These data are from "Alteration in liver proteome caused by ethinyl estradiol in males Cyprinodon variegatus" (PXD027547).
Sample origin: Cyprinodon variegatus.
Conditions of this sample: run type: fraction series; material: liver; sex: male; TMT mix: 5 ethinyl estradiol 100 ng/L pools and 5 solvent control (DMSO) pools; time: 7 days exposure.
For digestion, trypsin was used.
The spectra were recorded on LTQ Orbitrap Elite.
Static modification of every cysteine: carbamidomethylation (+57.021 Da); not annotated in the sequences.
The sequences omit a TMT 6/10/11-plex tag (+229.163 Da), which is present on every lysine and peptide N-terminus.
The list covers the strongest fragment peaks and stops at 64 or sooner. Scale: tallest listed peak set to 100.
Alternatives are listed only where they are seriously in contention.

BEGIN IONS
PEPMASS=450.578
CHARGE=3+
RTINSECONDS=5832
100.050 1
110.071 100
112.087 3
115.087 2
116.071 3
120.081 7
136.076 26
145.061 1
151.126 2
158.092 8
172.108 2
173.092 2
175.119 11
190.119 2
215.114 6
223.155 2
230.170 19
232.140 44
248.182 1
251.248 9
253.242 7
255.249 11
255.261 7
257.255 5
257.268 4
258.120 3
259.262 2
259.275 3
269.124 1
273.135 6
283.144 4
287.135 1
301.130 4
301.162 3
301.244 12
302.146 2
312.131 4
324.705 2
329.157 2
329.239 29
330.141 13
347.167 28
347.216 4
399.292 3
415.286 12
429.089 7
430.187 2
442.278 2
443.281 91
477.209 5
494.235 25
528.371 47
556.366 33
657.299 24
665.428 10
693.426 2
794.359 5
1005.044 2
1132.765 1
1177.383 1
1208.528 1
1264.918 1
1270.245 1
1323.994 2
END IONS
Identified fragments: y1 175.119; y2 232.140; y3 347.167; y4 494.235; y5 657.299; y5^2+ 329.157; y6 794.359; b1 329.239; b2 443.281; b3 556.366; b4 693.426; b4^2+ 347.216; y1-17 158.092; y2-17 215.114; y3-17 330.141; y4-17 477.209; a1 301.244; a2 415.286; a3 528.371; a4 665.428; int HY-28 273.135; int HY 301.130; immonium H 110.071; immonium R-17 112.087; immonium F 120.081; immonium Y 136.076; intact tag 230.170
Best hit: VNLHYFN[Deamidated]GR (99%)
Calculated mass: 1348.7091 Da | Intensity explained: 84% | Cleavages seen: 8 of 8 | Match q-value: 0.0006 | From protein: Glutathione S-transferase (A0A3Q2GP25) | Organism: Cyprinodon variegatus | Order taken from the database: none